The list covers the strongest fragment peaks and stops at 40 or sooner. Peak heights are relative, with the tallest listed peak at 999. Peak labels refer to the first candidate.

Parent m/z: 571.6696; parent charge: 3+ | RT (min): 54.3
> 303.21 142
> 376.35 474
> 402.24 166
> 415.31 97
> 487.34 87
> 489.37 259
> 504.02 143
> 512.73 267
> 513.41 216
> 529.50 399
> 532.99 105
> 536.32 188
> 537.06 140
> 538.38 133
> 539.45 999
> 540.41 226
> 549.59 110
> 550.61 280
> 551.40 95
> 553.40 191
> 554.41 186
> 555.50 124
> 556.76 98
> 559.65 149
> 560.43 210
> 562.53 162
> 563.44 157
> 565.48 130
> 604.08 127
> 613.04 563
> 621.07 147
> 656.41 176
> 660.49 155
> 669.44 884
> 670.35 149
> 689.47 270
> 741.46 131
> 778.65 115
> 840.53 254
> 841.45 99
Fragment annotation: 376.35 y1, 415.31 b2, 489.37 y2, 512.73 b9(2+), 529.50 y8(2+), 560.43 y3, 613.04 b11(2+), 656.41 b5, 660.49 b12-18(2+), 669.44 b12(2+), 689.47 y4
First choice: K[+229.1629]GGPSPGDVEAIK[+229.1629]
Certainty: good, 90%
Competing matches: nothing close
Mods: a TMT 6/10/11-plex tag on K1 and a TMT 6/10/11-plex tag on K13
Molecular formula: C70[13C]8H131N17[15N]2O23
Theoretical neutral mass: 1711.9874 Da
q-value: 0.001
Protein's organism: Homo sapiens
Observed mass: 1711.987 Da
Order taken from the database: K1-G2, G3-S5, P6-V9

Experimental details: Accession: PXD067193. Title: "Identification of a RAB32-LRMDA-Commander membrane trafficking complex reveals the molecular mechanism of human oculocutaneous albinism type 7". Sample organism: Homo sapiens. Recorded for this sample: material: GFP-trap pulldown from cultured cells; treatment: GFP-trap pull-down; method: TMT 10plex, high-pH fractionated, SPS-MS3, Proteome Discoverer result file. Cleavage enzyme: trypsin. Fragmentation technique: CID. Fragment masses are of low resolution, good to about 0.5 m/z.